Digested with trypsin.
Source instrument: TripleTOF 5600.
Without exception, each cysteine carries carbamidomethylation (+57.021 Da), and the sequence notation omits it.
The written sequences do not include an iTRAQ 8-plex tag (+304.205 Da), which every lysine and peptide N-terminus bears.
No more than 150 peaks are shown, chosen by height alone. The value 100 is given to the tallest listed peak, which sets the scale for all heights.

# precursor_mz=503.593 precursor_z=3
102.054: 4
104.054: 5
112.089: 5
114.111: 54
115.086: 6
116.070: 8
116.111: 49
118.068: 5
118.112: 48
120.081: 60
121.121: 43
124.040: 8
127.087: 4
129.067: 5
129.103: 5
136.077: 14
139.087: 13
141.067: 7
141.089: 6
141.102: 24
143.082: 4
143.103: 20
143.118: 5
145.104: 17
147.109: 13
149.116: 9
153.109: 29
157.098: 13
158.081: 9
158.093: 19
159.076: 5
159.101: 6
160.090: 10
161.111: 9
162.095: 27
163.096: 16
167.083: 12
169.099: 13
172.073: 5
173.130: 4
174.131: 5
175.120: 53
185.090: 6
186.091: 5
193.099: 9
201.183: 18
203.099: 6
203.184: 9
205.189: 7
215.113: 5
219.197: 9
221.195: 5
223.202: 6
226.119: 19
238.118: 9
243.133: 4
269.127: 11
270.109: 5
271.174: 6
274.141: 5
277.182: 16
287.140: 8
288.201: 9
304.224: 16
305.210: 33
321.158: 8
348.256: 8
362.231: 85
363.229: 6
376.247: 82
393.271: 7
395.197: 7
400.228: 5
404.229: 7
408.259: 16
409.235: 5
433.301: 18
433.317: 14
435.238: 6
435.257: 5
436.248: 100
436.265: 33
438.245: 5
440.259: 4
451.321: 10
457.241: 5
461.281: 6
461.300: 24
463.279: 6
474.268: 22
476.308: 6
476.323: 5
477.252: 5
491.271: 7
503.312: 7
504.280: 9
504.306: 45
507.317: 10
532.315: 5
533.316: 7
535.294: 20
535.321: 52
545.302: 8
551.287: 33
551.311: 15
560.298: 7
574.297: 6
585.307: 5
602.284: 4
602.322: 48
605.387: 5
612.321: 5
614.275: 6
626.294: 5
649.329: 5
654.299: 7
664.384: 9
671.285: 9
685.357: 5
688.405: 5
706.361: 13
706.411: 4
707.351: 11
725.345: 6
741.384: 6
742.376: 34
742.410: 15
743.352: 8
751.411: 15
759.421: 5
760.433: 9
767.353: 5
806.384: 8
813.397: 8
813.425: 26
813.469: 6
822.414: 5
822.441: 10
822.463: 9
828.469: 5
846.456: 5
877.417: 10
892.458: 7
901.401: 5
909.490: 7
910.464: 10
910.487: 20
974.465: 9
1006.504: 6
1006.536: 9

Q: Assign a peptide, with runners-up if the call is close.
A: MVPAGM[Oxidation]GAGLER
Conf.: 90%

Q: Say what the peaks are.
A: 436.248 b(1), 114.111 reporter, 175.120 y(1), 535.321 b(2), 116.111 reporter, 118.112 reporter, 602.322 y(6), 121.121 reporter, 305.210 tag ion, 813.425 y(9)-CH4SO, 474.268 y(4), 158.093 y(1)-NH3, 226.119 int PAG, 408.259 a(1), 742.410 b(5)-H2O, 507.317 a(2), 877.417 y(9), 974.465 y(10), 760.433 b(5), 287.140 y(2)-NH3, 806.384 y(8), 545.302 y(5), 685.357 y(7)-CH4SO, 585.307 y(6)-NH3, 457.241 y(4)-NH3, 104.054 imm M, 102.054 imm E

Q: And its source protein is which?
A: RRM domain-containing protein (HNRNPM, A0ABI7ZIK1), residues 583 to 594.